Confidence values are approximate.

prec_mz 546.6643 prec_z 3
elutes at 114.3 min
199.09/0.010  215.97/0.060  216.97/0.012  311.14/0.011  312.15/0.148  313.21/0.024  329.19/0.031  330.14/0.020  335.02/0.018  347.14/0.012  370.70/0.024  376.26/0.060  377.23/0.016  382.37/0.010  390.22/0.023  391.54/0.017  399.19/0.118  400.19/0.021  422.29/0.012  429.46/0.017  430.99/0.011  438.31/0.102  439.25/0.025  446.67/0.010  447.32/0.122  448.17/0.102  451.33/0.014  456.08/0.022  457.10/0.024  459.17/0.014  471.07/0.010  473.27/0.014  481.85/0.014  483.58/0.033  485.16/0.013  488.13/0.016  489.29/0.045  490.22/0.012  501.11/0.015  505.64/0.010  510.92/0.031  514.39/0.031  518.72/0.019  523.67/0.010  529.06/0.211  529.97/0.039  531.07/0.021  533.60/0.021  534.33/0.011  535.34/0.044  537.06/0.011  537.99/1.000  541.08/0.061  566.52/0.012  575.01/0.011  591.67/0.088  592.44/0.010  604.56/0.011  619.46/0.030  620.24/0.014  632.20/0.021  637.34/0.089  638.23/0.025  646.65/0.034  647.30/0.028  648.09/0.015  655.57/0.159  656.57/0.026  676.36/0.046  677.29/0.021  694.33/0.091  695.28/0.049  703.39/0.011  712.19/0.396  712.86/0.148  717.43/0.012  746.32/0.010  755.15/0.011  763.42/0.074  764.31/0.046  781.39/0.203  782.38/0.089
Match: SQLQDTLIHLIK[TMT6plex]
ID confidence: 99%
Competing matches: none in contention
Theoretical neutral mass: 1636.9715 Da; Precursor error: -0.3 ppm; Protein: mRNA-decapping enzyme 1A (DCP1A, Q9NPI6); Protein positions: 545-556; Taxon: Homo sapiens
Assigned peaks: 215.97 = b2, 312.15 = b3-NH3, 329.19 = b3, 376.26 = y1, 377.23 = y1 M+1, 457.10 = b4, 489.29 = y2, 490.22 = y2 M+1, 591.67 = y8 2+, 655.57 = y9 2+, 712.19 = y10 2+

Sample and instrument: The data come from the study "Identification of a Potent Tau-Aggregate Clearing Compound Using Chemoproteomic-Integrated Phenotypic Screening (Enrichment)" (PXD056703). The sample was obtained from Homo sapiens. Chemoproteomic target identification for a tau-aggregate clearing compound: SH-SY5Y cells were treated with photoaffinity/alkyne probe compounds with or without excess competitor compound, and probe-labelled proteins were enriched and quantified by TMT multiplexing. The study aims to find the protein targets (e.g. ER thioredoxin-domain proteins) that mediate tau aggregate clearance. The proteins were cleaved with trypsin. The fragmentation method was CID, and the measurements were made on Orbitrap Fusion Lumos. Low-resolution MS/MS; allow 0.5 m/z on fragment masses.